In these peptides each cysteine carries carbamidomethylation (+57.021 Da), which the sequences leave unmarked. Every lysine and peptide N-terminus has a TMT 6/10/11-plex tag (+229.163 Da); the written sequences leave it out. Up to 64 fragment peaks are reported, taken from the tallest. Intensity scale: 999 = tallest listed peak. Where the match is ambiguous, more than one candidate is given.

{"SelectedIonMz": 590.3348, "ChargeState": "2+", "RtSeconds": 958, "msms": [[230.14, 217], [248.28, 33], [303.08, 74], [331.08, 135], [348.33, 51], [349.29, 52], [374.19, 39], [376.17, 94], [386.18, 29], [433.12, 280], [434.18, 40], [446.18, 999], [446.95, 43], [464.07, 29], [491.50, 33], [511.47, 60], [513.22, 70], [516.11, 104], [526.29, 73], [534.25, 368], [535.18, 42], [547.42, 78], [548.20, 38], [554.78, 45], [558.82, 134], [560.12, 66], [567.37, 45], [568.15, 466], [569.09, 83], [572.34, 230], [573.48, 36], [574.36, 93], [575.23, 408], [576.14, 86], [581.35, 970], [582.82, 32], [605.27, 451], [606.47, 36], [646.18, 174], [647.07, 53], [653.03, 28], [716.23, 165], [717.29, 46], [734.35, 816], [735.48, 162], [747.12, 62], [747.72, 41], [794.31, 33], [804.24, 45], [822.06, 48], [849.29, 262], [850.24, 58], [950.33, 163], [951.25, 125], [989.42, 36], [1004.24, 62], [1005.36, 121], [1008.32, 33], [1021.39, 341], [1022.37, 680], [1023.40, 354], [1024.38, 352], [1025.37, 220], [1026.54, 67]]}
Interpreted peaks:
m/z 376.17: y1
m/z 433.12: y2
m/z 534.25: y3
m/z 605.27: y4
m/z 734.35: y5
m/z 849.29: y6
m/z 331.08: b1
m/z 446.18: b2
m/z 575.23: b3
m/z 646.18: b4
m/z 804.24: b6
m/z 716.23: y5-H2O
m/z 581.35: precursor-H2O²⁺
m/z 434.18: y2+i
m/z 535.18: y3+i
m/z 576.14: b3+i
m/z 647.07: b4+i
m/z 735.48: y5+i
m/z 850.24: y6+i
Interpretation: TDEATGK - 99%
Elemental formula: C44[13C]8H88N10[15N]2O18
Theoretical neutral mass: 1178.6549 Da
Share of listed intensity explained: 52%
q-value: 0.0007
Stretches of unproven order: none

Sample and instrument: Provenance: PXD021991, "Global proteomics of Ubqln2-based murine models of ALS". The study's record names Homo sapiens and Mus musculus. The protease used was trypsin. The technique used to fragment the peptides was CID. The fragment scans are low resolution (about ±0.5 m/z).